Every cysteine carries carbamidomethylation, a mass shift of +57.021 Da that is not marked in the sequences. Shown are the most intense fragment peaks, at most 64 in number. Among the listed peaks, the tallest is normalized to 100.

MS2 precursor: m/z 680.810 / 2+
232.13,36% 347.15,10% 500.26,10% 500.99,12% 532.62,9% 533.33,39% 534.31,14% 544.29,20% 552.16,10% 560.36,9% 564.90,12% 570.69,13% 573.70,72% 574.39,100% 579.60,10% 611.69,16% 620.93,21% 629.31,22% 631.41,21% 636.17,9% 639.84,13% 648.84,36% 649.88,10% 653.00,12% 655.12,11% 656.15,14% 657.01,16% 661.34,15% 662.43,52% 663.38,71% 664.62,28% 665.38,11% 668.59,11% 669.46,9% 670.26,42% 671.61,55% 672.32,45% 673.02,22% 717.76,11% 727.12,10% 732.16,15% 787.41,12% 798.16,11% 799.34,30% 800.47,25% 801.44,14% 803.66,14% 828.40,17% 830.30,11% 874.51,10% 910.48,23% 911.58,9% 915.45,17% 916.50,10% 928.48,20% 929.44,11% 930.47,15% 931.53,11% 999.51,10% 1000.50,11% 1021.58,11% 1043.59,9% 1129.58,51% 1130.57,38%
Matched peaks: 232.13 y2, 347.15 y3, 533.33 y5, 670.26 y6, 799.34 y7, 928.48 y8, 999.51 y9, 500.26 y9^2, 573.70 y10^2, 631.41 y11^2, 828.40 b7, 915.45 b8, 1129.58 b10, 910.48 y8-18, 544.29 b5-18, 671.61 precursor-18^2, 911.58 y8-18 isotope, 916.50 b8 isotope, 929.44 y8 isotope, 1130.57 b10 isotope
Likeliest peptide: VDFAEEHSVDGR
How sure: 99%
Mods: none
Calculated mass: 1359.6055 Da
Cleavages seen: 10 of 11
From protein: RRM domain-containing protein (CHLRE_01g024200v5, A0A2K3E6B7)
Neutral mass: 1359.605 Da
Order not fixed by the main ion series: G11-R12

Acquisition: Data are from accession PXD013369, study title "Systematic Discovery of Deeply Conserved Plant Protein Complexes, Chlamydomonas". In terms of species, the sample is from Chlamydomonas reinhardtii. Proteolytic enzyme: trypsin. Low-resolution MS/MS; allow 0.5 m/z on fragment masses.